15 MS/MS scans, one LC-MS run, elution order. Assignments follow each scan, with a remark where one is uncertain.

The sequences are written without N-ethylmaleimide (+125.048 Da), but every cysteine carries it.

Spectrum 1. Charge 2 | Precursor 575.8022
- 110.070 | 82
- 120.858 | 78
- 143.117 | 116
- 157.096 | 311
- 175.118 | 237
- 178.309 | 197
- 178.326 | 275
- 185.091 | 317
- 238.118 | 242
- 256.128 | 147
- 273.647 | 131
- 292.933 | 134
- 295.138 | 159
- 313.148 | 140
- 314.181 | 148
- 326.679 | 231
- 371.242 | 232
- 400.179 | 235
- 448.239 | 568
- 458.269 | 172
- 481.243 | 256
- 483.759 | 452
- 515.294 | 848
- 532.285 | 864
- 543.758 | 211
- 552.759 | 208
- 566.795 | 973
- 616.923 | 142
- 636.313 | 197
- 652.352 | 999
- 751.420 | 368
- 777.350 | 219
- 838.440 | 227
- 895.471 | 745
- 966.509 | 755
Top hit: SPAGSVHGSPVR (99%)
Observed mass: 1149.590 Da
Annotated peaks:
175.12: y1
371.24: y3
458.27: y4
515.29: y5
652.35: y6
326.68: y6(2+)
751.42: y7
838.44: y8
895.47: y9
448.24: y9(2+)
966.51: y10
483.76: y10(2+)
532.29: y11(2+)
185.09: b2
256.13: b3
313.15: b4
400.18: b5
636.31: b7
238.12: b3-18
295.14: b4-18
481.24: b6-18
157.10: a2
566.80: precursor-18(2+)
110.07: immonium H

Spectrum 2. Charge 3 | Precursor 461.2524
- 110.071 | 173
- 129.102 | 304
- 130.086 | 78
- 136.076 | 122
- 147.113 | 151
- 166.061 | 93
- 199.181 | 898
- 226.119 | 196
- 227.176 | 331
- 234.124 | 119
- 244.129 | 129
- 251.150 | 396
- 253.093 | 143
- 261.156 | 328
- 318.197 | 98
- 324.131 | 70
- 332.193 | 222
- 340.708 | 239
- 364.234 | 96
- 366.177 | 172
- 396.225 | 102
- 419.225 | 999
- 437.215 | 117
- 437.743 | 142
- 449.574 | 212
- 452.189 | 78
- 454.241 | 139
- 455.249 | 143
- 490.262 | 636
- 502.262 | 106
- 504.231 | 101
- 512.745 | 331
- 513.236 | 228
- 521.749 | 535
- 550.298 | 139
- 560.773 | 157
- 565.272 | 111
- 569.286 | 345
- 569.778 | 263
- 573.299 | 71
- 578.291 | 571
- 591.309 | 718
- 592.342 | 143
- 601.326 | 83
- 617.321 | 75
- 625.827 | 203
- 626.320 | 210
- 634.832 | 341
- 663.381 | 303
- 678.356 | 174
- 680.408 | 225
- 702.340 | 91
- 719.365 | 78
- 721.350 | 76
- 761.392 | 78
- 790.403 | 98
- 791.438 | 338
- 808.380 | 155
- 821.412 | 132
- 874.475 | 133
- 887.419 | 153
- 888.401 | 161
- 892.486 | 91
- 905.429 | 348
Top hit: LLLHDAQTASANK (99%)
Observed mass: 1380.735 Da
Annotated peaks:
147.11: y1
261.16: y2
332.19: y3
419.23: y4
490.26: y5
591.31: y6
719.37: y7
790.40: y8
905.43: y9
521.75: y10(2+)
578.29: y11(2+)
634.83: y12(2+)
227.18: b2
592.34: b5
663.38: b6
791.44: b7
396.23: b7(2+)
892.49: b8
129.10: y1-18
130.09: y1-17
244.13: y2-17
573.30: y6-18
702.34: y7-17
887.42: y9-18
888.40: y9-17
512.75: y10-18(2+)
513.24: y10-17(2+)
569.29: y11-18(2+)
569.78: y11-17(2+)
625.83: y12-18(2+)
626.32: y12-17(2+)
874.48: b8-18
437.74: b8-18(2+)
199.18: a2
455.25: precursor-18(3+)
251.15: internal-LH
253.09: internal-HD
324.13: internal-HDA
364.23: internal-LLH
366.18: internal-LHD
437.22: internal-LHDA
452.19: internal-HDAQ
110.07: immonium H

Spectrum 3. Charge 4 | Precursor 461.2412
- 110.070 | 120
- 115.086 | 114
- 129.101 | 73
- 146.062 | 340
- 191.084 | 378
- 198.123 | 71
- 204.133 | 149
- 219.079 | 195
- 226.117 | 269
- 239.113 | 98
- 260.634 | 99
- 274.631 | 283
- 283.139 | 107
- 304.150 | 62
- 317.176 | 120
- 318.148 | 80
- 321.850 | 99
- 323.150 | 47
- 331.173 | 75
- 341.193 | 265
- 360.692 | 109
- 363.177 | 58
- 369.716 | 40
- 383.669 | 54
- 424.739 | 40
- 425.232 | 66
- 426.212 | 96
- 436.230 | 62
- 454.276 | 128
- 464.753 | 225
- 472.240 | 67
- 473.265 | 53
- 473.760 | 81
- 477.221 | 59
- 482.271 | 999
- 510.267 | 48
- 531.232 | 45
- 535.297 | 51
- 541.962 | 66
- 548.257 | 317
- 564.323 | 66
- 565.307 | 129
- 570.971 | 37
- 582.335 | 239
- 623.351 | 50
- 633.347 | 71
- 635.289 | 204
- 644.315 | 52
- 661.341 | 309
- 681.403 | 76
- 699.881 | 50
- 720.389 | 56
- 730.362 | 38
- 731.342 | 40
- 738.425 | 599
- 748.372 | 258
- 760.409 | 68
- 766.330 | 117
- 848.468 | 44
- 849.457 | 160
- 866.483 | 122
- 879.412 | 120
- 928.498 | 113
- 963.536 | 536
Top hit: MSPQHNALPQGVQIHGK (99%)
Observed mass: 1840.936 Da
Annotated peaks:
204.13: y2
341.19: y3
454.28: y4
582.34: y5
681.40: y6
738.43: y7
369.72: y7(2+)
866.48: y8
963.54: y9
482.27: y9(2+)
321.85: y9(3+)
699.88: y13(2+)
541.96: y15(3+)
570.97: y16(3+)
219.08: b2
766.33: b7
383.67: b7(2+)
879.41: b8
129.10: y1-18
565.31: y5-17
849.46: y8-17
425.23: y8-17(2+)
473.76: y9-17(2+)
191.08: a2
198.12: internal-PQ-28
226.12: internal-PQ
283.14: internal-PQG
363.18: internal-PQH
436.23: internal-HNAL
477.22: internal-PQHN
510.27: internal-PQGVQ
548.26: internal-PQHNA
623.35: internal-PQGVQI
661.34: internal-PQHNAL
110.07: immonium H

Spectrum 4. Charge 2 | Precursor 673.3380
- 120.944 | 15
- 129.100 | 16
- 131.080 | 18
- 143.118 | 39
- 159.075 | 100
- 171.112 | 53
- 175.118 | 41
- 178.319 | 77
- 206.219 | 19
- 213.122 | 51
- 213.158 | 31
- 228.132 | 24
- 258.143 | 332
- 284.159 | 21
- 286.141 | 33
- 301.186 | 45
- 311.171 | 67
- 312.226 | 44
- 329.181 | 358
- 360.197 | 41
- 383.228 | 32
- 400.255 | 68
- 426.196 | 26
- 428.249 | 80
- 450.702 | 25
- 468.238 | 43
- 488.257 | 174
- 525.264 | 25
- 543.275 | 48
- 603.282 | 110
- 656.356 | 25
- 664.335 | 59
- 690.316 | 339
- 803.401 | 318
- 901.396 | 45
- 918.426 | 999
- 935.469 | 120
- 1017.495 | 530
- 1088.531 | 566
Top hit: TGVAVDLSDQGQR (99%)
Observed mass: 1344.661 Da
Annotated peaks:
175.12: y1
360.20: y3
488.26: y4
603.28: y5
690.32: y6
803.40: y7
918.43: y8
1017.50: y9
1088.53: y10
159.08: b2
258.14: b3
329.18: b4
428.25: b5
543.28: b6
656.36: b7
901.40: y8-17
311.17: b4-18
525.26: b6-18
131.08: a2
301.19: a4
400.26: a5
664.34: precursor-18(2+)
143.12: internal-VA-28
171.11: internal-VA
228.13: internal-GVA
286.14: internal-AVD

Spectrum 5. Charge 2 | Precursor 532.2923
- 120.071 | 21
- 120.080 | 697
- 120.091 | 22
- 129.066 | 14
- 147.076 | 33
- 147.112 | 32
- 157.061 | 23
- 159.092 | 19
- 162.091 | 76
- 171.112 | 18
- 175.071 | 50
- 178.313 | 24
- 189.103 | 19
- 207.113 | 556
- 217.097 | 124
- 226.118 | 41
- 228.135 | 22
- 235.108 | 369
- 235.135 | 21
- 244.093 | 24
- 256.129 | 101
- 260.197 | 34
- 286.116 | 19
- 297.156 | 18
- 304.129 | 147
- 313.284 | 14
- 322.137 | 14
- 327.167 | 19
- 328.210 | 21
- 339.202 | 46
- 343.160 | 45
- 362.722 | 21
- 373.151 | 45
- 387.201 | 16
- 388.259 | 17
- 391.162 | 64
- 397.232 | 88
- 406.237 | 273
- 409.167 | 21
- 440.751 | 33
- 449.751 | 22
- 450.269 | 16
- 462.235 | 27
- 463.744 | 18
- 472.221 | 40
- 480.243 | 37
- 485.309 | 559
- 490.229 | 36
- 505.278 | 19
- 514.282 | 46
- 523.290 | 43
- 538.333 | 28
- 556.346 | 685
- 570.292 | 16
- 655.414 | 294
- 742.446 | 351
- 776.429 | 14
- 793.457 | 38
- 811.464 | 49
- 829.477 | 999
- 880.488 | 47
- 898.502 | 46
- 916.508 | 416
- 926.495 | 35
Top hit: FSSSVAPQLK (99%)
Observed mass: 1062.570 Da
Annotated peaks:
147.11: y1
260.20: y2
388.26: y3
485.31: y4
556.35: y5
655.41: y6
328.21: y6(2+)
742.45: y7
829.48: y8
916.51: y9
235.11: b2
322.14: b3
409.17: b4
362.72: y7-18(2+)
811.46: y8-18
406.24: y8-18(2+)
898.50: y9-18
449.75: y9-18(2+)
217.10: b2-18
304.13: b3-18
391.16: b4-18
490.23: b5-18
207.11: a2
523.29: precursor-18(2+)
147.08: internal-SS-28
157.06: internal-SS-18
171.11: internal-VA
175.07: internal-SS
226.12: internal-PQ
297.16: internal-APQ
339.20: internal-PQL
120.08: immonium F

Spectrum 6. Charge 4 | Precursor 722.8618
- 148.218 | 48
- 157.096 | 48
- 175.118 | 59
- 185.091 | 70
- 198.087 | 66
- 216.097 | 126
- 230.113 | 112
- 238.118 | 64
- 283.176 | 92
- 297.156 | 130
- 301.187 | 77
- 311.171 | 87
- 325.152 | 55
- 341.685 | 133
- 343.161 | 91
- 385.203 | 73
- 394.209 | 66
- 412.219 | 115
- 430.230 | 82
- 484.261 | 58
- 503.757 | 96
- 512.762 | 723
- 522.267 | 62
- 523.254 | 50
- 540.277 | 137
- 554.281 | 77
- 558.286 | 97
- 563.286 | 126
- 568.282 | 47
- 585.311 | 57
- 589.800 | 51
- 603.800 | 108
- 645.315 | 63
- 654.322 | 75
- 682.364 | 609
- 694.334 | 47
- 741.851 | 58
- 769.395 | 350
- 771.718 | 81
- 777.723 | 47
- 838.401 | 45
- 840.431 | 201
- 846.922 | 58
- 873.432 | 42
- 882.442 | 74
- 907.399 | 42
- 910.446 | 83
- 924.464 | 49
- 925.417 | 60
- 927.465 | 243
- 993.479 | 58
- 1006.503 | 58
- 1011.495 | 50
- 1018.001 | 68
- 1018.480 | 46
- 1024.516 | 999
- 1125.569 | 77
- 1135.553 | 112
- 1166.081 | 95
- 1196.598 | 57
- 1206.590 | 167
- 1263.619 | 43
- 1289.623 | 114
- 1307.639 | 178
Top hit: AGSLTQPAQPYHGSSPLATPSASPTTAHR (99%)
Observed mass: 2887.418 Da
Annotated peaks:
175.12: y1
484.26: y4
585.31: y5
682.36: y6
341.69: y6(2+)
769.40: y7
385.20: y7(2+)
840.43: y8
927.47: y9
1024.52: y10
512.76: y10(2+)
1125.57: y11
563.29: y11(2+)
1196.60: y12
1018.00: y20(2+)
1166.08: y23(2+)
777.72: y23(3+)
216.10: b3
430.23: b5
558.29: b6
741.85: b15(2+)
846.92: b17(2+)
882.44: b18(2+)
568.28: y5-17
910.45: y9-17
1006.50: y10-18
503.76: y10-18(2+)
554.28: y11-18(2+)
589.80: y12-18(2+)
198.09: b3-18
311.17: b4-18
412.22: b5-18
540.28: b6-18
838.40: b17-17(2+)
873.43: b18-18(2+)
157.10: internal-SP-28
185.09: internal-SP
230.11: internal-TQ
297.16: internal-QPA
343.16: internal-PSAS
394.21: internal-PAQP
694.33: internal-PAQPYH

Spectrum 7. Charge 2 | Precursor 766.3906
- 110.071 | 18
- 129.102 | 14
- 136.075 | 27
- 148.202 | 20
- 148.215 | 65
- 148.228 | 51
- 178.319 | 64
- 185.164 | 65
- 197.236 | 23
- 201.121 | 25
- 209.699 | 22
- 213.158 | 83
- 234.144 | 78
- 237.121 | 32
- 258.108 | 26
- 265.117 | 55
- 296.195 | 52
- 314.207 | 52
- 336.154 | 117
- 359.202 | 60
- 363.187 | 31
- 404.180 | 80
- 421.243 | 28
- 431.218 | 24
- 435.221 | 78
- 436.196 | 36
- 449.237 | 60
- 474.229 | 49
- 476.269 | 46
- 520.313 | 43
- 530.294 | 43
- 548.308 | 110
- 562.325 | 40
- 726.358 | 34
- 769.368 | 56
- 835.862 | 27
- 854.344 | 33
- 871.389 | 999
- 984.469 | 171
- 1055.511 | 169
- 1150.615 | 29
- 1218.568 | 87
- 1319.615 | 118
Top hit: IVTYAIPANDDSPR (99%)
Observed mass: 1530.767 Da
Annotated peaks:
359.20: y3
474.23: y4
871.39: y8
436.20: y8(2+)
984.47: y9
1055.51: y10
1218.57: y11
1319.62: y12
213.16: b2
314.21: b3
548.31: b5
296.20: b3-18
530.29: b5-18
185.16: a2
520.31: a5
201.12: internal-VT
237.12: internal-TY-28
265.12: internal-TY
336.15: internal-TYA
435.22: internal-VTYA
449.24: internal-TYAI
136.08: immonium Y

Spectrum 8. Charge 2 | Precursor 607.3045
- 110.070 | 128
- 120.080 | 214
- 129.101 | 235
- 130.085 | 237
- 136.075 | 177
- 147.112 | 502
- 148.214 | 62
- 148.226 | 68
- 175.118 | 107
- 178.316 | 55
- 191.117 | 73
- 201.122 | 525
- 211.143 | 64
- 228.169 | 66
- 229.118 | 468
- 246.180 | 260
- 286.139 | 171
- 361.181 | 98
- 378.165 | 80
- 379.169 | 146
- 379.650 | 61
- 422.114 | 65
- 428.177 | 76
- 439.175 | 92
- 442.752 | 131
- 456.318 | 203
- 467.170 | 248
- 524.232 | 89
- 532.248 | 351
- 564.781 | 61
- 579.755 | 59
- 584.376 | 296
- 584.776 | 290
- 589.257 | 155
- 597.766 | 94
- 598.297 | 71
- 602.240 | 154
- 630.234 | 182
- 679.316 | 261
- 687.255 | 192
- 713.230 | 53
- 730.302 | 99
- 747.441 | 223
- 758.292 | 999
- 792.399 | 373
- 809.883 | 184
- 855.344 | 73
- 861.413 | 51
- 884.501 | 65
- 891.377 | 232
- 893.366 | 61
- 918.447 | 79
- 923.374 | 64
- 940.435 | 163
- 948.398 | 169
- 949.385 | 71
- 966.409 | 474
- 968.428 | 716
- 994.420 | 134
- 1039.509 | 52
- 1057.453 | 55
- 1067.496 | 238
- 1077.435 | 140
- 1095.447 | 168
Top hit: CTHYGAPLVK (99%)
Observed mass: 1212.594 Da
Annotated peaks:
147.11: y1
246.18: y2
456.32: y4
584.38: y6
747.44: y7
884.50: y8
442.75: y8(2+)
467.17: b3
630.23: b4
687.26: b5
758.29: b6
379.65: b6(2+)
855.34: b7
428.18: b7(2+)
968.43: b8
1067.50: b9
129.10: y1-18
130.09: y1-17
228.17: y2-18
439.18: a3
602.24: a4
730.30: a6
940.44: a8
1039.51: a9
598.30: precursor-18(2+)
211.14: internal-PL
110.07: immonium H
136.08: immonium Y

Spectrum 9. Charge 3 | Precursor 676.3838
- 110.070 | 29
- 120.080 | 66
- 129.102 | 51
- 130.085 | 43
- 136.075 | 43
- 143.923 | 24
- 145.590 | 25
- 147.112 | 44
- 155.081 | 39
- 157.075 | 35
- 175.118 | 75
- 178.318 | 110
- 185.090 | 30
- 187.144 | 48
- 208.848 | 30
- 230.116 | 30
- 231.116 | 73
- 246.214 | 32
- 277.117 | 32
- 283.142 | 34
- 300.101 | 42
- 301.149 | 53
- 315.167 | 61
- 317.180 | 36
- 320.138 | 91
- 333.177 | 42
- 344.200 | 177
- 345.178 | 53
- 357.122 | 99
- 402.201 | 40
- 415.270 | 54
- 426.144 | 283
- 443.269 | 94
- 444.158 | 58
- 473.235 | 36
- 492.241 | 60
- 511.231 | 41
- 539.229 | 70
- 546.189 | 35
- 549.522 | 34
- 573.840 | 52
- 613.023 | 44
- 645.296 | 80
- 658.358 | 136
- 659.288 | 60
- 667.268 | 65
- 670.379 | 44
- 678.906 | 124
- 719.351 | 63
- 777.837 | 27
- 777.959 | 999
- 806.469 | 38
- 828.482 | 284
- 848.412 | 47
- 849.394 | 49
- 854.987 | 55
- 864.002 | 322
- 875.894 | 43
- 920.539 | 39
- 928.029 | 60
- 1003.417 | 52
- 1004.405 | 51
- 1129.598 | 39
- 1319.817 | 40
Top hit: ATQATPTPLPPRQPPLSVR (90%)
Observed mass: 2026.130 Da
Annotated peaks:
175.12: y1
573.84: y10(2+)
678.91: y12(2+)
777.96: y14(2+)
828.48: y15(2+)
864.00: y16(2+)
928.03: y17(2+)
301.15: b3
473.24: b5
854.99: y16-18(2+)
155.08: b2-18
283.14: b3-18
670.38: precursor-18(3+)

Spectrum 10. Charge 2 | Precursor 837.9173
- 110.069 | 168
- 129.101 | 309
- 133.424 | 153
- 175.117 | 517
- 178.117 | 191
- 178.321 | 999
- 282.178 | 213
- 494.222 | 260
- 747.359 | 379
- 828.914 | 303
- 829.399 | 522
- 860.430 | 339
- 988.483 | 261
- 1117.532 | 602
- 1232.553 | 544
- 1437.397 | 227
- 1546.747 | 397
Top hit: KGGSIDEQIENTLDR (45%); else KGGSLDEQIENTLDR (45%)
Observed mass: 1673.820 Da
Annotated peaks, assuming the first:
175.12: y1
747.36: y6
860.43: y7
988.48: y8
1117.53: y9
1232.55: y10
1546.75: y14
828.91: precursor-18(2+)
829.40: precursor-17(2+)

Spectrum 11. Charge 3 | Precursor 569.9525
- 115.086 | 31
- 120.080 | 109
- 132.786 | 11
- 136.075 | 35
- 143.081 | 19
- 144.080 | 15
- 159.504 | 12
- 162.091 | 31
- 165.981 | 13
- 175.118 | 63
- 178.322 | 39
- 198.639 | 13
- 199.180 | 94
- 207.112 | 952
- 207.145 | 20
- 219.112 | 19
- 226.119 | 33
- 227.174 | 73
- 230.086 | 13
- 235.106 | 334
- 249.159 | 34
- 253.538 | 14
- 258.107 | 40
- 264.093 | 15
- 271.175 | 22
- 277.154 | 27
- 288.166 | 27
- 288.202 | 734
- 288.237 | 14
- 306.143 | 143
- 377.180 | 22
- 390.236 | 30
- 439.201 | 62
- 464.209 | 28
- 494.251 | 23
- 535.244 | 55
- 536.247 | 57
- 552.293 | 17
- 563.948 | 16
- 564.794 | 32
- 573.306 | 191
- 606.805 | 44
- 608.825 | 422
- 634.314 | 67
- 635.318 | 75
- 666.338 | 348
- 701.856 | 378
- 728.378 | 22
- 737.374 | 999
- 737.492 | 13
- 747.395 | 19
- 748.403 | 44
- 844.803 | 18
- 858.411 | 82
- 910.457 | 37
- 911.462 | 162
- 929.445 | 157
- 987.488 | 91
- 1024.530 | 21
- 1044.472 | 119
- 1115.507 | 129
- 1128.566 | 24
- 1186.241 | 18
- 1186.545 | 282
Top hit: SFAADAPSSFRPADLR (90%)
Observed mass: 1706.836 Da
Annotated peaks:
175.12: y1
288.20: y2
573.31: y10(2+)
608.83: y11(2+)
666.34: y12(2+)
701.86: y13(2+)
737.37: y14(2+)
235.11: b2
306.14: b3
377.18: b4
271.18: y2-17
277.15: y5-18(2+)
1128.57: y10-17
564.79: y10-17(2+)
207.11: a2
563.95: precursor-18(3+)
115.09: internal-AA-28
143.08: internal-AA
219.11: internal-FA
258.11: internal-AAD
120.08: immonium F
Another precursor seems to contribute: ILYIVASSDR (2+), giving b2 227.17, b3 390.24, y4 464.21, y5 535.24, y6 634.31, y7 747.40, y8 910.46

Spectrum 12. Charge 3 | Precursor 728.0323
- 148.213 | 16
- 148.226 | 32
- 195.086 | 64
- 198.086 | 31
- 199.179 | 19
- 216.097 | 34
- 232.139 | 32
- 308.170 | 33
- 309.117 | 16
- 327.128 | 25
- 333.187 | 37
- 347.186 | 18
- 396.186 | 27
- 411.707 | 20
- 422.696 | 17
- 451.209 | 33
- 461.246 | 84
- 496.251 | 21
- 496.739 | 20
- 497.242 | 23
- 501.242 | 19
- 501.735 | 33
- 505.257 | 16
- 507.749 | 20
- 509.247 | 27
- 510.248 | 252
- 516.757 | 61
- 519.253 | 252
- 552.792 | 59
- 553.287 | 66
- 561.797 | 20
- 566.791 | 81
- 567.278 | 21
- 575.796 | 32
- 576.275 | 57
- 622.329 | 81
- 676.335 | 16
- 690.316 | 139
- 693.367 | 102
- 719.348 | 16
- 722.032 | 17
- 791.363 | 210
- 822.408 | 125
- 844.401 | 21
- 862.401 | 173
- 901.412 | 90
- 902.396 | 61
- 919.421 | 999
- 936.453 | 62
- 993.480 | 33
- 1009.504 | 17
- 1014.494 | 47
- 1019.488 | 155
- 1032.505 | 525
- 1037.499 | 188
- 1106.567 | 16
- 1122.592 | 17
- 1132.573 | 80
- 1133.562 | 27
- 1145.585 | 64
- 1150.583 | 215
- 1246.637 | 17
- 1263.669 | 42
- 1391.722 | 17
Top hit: GHLSNLAENTLIGATNDQTGR (99%)
Observed mass: 2181.075 Da
Annotated peaks:
232.14: y2
333.19: y3
461.25: y4
576.28: y5
690.32: y6
791.36: y7
396.19: y7(2+)
862.40: y8
919.42: y9
1032.51: y10
516.76: y10(2+)
1145.59: y11
1246.64: y12
195.09: b2
308.17: b3
509.25: b5
622.33: b6
693.37: b7
347.19: b7(2+)
822.41: b8
411.71: b8(2+)
936.45: b9
1037.50: b10
519.25: b10(2+)
1150.58: b11
575.80: b11(2+)
1263.67: b12
1391.72: b14
422.70: y8-18(2+)
901.41: y9-18
902.40: y9-17
451.21: y9-18(2+)
1014.49: y10-18
507.75: y10-18(2+)
676.34: b7-17
1019.49: b10-18
510.25: b10-18(2+)
1132.57: b11-18
1133.56: b11-17
566.79: b11-18(2+)
567.28: b11-17(2+)
1009.50: a10
1122.59: a11
722.03: precursor-18(3+)
198.09: internal-NT-18
216.10: internal-NT

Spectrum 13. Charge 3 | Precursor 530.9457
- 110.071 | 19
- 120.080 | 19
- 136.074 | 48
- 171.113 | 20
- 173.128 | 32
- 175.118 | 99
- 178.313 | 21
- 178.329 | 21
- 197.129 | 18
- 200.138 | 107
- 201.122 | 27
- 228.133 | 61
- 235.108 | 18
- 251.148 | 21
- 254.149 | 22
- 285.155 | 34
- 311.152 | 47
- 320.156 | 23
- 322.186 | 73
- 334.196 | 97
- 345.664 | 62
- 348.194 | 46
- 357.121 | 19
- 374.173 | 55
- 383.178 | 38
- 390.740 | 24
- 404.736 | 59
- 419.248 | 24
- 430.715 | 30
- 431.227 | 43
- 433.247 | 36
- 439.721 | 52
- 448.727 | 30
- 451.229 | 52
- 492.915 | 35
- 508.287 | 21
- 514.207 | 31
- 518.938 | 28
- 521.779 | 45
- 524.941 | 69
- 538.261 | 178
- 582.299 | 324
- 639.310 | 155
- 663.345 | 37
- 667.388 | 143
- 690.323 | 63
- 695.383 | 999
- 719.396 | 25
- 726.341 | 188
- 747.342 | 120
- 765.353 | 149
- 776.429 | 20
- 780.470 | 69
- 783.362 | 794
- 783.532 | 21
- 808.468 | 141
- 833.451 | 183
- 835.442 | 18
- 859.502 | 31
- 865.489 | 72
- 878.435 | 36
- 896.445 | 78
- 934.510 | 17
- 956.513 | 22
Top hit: DRPVGGLLGSTSEFR (99%)
Observed mass: 1589.815 Da
Annotated peaks:
175.12: y1
322.19: y2
451.23: y3
538.26: y4
639.31: y5
320.16: y5(2+)
726.34: y6
783.36: y7
896.45: y8
448.73: y8(2+)
582.30: b6
695.38: b7
348.19: b7(2+)
808.47: b8
404.74: b8(2+)
865.49: b9
433.25: b9(2+)
311.15: y5-18(2+)
765.35: y7-18
383.18: y7-18(2+)
878.44: y8-18
439.72: y8-18(2+)
934.51: b10-18
667.39: a7
780.47: a8
524.94: precursor-18(3+)
171.11: internal-GL
197.13: internal-PV
228.13: internal-GGL
254.15: internal-PVG
120.08: immonium F

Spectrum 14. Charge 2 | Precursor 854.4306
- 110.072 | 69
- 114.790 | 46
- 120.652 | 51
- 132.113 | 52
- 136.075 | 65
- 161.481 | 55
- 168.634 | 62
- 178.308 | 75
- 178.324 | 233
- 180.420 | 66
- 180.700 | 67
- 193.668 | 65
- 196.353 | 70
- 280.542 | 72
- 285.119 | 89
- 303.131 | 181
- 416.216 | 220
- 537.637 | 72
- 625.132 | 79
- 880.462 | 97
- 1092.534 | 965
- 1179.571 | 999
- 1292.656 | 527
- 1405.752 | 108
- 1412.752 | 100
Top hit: SSQILSPDEALASYAR (90%)
Observed mass: 1706.847 Da
Annotated peaks:
880.46: y8
1092.53: y10
1179.57: y11
1292.66: y12
1405.75: y13
303.13: b3
416.22: b4
285.12: b3-18
136.08: immonium Y

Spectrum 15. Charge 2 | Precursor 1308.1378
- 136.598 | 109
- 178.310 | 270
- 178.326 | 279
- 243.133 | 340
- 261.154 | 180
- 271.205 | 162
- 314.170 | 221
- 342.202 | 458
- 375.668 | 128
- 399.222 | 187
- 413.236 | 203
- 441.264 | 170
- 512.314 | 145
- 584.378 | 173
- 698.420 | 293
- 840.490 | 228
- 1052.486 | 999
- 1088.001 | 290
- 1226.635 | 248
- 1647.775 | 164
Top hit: IEVVAPTEEEYEEQEAAGGPLLNK (90%)
Observed mass: 2614.261 Da
Annotated peaks:
261.15: y2
584.38: y5
698.42: y7
840.49: y9
1226.64: y12
1647.78: y15
1052.49: y19(2+)
1088.00: y20(2+)
243.13: b2
342.20: b3
441.26: b4
512.31: b5
399.22: internal-EVVA

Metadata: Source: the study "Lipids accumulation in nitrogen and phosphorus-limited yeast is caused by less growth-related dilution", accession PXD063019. Species in the dataset: Yarrowia lipolytica and Rhodotorula toruloides. Conditions of this sample: strain: IFO0880; material: cells; method: label-free data-dependent acquisition, Orbitrap Fusion Lumos. Proteolytic enzyme: trypsin. For these spectra the fragmentation method was HCD.